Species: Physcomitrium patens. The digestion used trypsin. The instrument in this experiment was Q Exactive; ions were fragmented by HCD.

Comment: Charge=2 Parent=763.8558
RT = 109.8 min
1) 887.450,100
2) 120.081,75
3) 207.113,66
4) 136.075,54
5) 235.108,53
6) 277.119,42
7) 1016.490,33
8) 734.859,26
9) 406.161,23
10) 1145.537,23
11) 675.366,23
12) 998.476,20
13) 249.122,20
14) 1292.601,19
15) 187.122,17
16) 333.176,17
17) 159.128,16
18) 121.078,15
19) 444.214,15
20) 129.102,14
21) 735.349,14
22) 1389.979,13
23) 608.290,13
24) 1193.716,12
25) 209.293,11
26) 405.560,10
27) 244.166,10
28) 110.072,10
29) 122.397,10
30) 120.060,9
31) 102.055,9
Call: AYFEEPDTIQGEK (99%)
Modified residues: none
Precursor mass error: +2.2 ppm
Backbone bonds with an ion: 6 of 12
Residues the ladder does not order: A1-Y2, P6-D7, T8-Q10, G11-K13
Interpreted peaks: 333.176 y3 | 675.366 y6 | 887.450 y8 | 1016.490 y9 | 1145.537 y10 | 1292.601 y11 | 235.108 b2 | 129.102 y1-H2O | 444.214 y4-NH3 | 998.476 y9-H2O | 207.113 a2 | 249.122 internal FE-CO | 277.119 internal FE | 406.161 internal FEE | 102.055 imm E | 120.081 imm F | 136.075 imm Y